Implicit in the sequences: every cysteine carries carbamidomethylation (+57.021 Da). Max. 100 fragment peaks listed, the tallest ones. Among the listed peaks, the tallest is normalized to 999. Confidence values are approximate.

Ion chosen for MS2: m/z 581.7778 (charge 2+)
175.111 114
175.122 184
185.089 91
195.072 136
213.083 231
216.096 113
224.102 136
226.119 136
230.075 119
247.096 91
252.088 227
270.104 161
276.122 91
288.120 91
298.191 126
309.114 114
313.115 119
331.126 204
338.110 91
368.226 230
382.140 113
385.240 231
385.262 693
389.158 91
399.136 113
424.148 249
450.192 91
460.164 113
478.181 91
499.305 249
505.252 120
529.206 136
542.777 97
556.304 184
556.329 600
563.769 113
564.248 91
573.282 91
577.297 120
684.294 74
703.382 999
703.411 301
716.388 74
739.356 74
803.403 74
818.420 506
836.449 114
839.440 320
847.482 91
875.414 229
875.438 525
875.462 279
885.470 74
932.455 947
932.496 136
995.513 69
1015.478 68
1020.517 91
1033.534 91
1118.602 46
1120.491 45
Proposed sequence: [Acetyl]-STGGDFGNPLR 99%
Monoisotopic mass: 1161.5415 Da
Share of listed intensity explained: 50%
Backbone bonds with an ion: 8 of 10
Taxon: Homo sapiens
Observed mass: 1161.541 Da
Order taken from the database: S1-T2, P9-L10
Peak annotations:
175.122 → y1
213.083 → b2-H2O
270.104 → b3-H2O
288.120 → b3
331.126 → int(TGGD)
368.226 → y3-NH3
385.262 → y3
460.164 → b5
499.305 → y4
556.329 → y5
703.382 → y6
818.420 → y7
875.438 → y8
932.455 → y9
1015.478 → y10-H2O

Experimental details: The biological material was derived from Homo sapiens. enzyme=trypsin. The instrument in this experiment was TripleTOF 5600.